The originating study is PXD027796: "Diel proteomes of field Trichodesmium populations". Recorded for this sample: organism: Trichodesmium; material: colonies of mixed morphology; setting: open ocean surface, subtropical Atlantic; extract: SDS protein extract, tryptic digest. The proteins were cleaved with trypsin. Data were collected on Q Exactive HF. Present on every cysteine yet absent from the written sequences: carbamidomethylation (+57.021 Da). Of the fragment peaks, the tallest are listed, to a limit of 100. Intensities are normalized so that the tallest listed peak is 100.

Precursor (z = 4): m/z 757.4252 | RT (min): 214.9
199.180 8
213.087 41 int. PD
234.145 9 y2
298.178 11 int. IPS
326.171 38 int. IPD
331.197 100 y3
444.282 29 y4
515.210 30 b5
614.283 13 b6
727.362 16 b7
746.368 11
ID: VDDANVIIPDILASNGVIHVIDSVIIPSK (tentative)
Measured neutral mass: 3025.672 Da